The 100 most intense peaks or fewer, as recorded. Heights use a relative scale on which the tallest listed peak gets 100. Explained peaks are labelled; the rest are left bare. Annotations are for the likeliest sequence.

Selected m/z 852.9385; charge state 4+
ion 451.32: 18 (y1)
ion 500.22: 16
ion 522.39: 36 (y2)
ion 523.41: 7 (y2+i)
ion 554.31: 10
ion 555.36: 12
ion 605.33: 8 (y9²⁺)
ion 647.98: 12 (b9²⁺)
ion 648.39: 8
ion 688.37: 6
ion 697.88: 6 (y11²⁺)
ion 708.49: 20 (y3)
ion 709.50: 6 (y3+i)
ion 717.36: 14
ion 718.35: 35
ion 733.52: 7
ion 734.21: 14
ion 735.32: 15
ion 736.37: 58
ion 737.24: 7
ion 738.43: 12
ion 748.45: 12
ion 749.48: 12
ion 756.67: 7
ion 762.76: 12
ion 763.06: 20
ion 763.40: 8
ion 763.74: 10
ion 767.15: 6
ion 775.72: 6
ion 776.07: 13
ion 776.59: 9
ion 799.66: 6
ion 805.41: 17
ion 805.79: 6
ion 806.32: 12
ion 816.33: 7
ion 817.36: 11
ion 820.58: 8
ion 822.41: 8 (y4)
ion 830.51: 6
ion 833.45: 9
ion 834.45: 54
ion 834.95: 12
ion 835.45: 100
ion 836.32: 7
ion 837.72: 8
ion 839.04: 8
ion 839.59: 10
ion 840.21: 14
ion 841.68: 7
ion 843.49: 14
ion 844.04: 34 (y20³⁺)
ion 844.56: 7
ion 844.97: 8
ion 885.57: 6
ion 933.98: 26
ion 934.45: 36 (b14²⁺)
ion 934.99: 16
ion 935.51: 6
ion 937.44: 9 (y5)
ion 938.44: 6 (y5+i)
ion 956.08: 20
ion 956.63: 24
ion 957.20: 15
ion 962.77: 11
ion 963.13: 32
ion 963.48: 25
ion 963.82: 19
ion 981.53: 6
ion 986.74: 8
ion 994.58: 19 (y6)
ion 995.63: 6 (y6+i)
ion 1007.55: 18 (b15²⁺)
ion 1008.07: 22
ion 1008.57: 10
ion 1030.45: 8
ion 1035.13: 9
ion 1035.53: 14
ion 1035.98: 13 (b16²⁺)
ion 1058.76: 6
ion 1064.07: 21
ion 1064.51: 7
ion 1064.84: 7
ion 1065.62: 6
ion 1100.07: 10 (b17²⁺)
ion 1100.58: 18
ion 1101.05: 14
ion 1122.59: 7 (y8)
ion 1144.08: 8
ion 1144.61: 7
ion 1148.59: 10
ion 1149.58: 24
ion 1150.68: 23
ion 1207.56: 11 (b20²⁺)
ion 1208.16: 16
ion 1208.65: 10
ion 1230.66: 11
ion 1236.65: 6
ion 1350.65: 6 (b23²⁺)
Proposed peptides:
  [iTRAQ8plex]-SGPFGQIFRPDNFVFGQSGAGN[Deamidated]NWAK[iTRAQ8plex] selected as M+1: 70%
  [iTRAQ8plex]-SGPFGQIFRPDN[Deamidated]FVFGQSGAGN[Deamidated]NWAK[iTRAQ8plex]: 5%
Observed mass: 3407.725 Da (M+1 peak)

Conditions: The sample originates from Homo sapiens. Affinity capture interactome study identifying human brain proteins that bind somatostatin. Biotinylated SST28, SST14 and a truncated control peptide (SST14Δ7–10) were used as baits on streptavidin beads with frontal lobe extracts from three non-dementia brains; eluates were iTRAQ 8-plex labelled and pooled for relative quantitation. Sample details: material: brain frontal lobe extract; clinical group: non-dementia postmortem; extract: streptavidin affinity capture eluate with biotinylated somatostatin peptide baits; mixed baits: SST28, SST14, SST14Δ7–10 control. The digestion used trypsin. Spectra from Orbitrap Fusion ETD, fragmentation method CID. Expect fragment mass errors of up to 0.5 m/z.